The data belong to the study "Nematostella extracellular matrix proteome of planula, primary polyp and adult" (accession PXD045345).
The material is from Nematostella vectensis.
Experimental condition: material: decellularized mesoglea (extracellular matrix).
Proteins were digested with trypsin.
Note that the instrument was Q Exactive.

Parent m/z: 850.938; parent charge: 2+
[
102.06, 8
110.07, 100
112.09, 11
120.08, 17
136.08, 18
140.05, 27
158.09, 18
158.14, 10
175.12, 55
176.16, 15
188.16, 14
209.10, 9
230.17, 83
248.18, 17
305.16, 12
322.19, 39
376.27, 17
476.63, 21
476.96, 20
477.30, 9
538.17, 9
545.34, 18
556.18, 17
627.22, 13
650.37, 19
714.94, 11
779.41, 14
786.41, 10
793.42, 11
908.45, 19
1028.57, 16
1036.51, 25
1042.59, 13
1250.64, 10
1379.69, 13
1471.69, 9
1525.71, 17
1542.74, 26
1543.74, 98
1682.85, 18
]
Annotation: a1 (102.06), imm(R-NH3) (112.09), imm(F) (120.08), imm(Y) (136.08), y1-NH3 (158.09), y1 (175.12), tag ion (230.17), y2-NH3 (305.16), y2 (322.19), b3 (650.37), b4 (779.41), y10^2 (786.41), y6 (793.42), b5 (908.45), b6 (1036.51), b8 (1250.64), b9 (1379.69)
Best candidate: [Acetyl]-SYK[TMT6plex]EEQLTEFR
Probability: 99%
Next best: n/a
Chemical formula: C73[13C]4H118N17[15N]O25
Theoretical neutral mass: 1699.8620 Da
Intensity explained: 42%
From protein: EF-hand domain-containing protein (NEMVEDRAFT_v1g160634, A7RMQ2)
Location: 2-12
Species: Nematostella vectensis
Residues whose order the peaks leave open: Y2-K3, L7-T8